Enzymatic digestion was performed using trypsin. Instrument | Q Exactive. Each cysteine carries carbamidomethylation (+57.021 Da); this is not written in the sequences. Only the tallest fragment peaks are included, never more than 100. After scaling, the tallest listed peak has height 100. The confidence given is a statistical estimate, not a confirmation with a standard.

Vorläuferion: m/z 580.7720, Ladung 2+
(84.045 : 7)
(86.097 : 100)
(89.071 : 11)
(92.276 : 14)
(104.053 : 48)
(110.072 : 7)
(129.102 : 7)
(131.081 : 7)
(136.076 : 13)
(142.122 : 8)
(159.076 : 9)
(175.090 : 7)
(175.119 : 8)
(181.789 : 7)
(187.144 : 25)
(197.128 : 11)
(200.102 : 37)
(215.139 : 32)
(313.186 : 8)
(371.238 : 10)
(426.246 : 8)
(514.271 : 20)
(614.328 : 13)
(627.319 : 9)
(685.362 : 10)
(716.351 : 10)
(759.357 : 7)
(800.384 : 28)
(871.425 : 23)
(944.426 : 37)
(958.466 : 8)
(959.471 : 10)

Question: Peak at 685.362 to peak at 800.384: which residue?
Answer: Subtraction gives 115.022, which matches the residue mass of aspartate (D) (115.027).

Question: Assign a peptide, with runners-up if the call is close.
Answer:
- SAMADAGADPVR - 99%

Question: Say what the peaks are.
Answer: imm(M) = 104.053 | a2 = 131.081 | b2 = 159.076 | y1 = 175.119 | internal AGA = 200.102 | y3 = 371.238 | y6 = 614.328 | y7 = 685.362 | y8 = 800.384 | y9 = 871.425

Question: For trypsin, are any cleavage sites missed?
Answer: There are none.

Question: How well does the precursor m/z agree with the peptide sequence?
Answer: We calculate m/z 580.7719, so the error is +0.2 ppm.

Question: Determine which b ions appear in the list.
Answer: b2.

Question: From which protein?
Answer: Coatomer subunit alpha (COP1, B8C5Y5, Thalassiosira pseudonana), residues 1102 to 1113.